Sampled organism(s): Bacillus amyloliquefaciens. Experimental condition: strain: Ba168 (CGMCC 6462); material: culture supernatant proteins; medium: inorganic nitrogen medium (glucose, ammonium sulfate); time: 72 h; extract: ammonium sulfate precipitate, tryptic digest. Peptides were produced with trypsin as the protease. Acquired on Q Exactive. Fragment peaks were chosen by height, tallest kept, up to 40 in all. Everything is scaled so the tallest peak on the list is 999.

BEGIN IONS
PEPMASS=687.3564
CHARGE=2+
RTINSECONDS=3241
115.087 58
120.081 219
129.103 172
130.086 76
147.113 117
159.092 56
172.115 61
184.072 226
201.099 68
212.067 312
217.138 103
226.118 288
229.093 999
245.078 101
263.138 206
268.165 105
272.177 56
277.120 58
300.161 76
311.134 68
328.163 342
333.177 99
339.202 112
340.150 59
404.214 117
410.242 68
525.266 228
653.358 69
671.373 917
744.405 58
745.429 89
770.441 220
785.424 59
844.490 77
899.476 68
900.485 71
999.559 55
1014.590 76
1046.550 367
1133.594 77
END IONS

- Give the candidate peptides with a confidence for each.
  NNVFEVPGLAADK [firm, 99%]

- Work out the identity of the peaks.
  120.081,imm. F
129.103,y1-H2O
130.086,y1-NH3
147.113,y1
201.099,a2
212.067,b2-NH3
229.093,b2
268.165,int. PGL
277.120,int. FE
311.134,b3-NH3
328.163,b3
333.177,y3
339.202,int. PGLA
404.214,y4
410.242,int. PGLAA
525.266,int. PGLAAD
653.358,y7-H2O
671.373,y7
770.441,y8
899.476,y9
900.485,y9 iso1
1046.550,y10

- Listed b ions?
  b2 and b3.

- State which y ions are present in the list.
  y1, y3, y4, y7, y8, y9 and y10.

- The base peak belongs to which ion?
  The peak at m/z 229.093 comes from b2, that is, the first 2 residues (NN), charge 1+.